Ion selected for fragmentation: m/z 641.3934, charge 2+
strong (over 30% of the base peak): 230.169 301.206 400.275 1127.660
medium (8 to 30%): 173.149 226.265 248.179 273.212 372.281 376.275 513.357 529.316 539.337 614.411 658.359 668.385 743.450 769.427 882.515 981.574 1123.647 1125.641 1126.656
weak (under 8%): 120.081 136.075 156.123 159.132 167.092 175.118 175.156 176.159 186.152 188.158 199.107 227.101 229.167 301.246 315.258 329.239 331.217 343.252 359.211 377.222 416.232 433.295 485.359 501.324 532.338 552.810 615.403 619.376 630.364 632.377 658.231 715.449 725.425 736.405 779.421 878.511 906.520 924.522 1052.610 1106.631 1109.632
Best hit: [+229.1629]-AVLTEYK[+229.1629]
Match confidence: 0.99
Modified residues: a TMT 6/10/11-plex tag on the N-terminus and a TMT 6/10/11-plex tag on K7; Mass error: -1.8 ppm; Bonds covered: 6 of 6; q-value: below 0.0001; Protein: Proline and serine-rich protein 1 (PROSER1, Q86XN7); Location: 16-22; Taxon: Homo sapiens; Measured neutral mass: 1280.772 Da
Peak labels:
376.275	y1
539.337	y2
668.385	y3
769.427	y4
882.515	y5
981.574	y6
301.206	b1
400.275	b2
513.357	b3
614.411	b4
743.450	b5
906.520	b6
725.425	b5-H2O
273.212	a1
372.281	a2
485.359	a3
715.449	a5
878.511	a6
632.377	precursor-H2O 2+
136.075	Imm-Y
230.169	cleaved tag

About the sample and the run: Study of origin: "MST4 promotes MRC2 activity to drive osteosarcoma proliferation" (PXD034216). Sample organism: Homo sapiens. Sample details: strain: SaOS-2; material: osteosarcoma cells; tmt mix: MST4 overexpression and empty vector control, three replicates each. Proteins were subjected to digestion with trypsin. These are HCD spectra acquired on Orbitrap Fusion.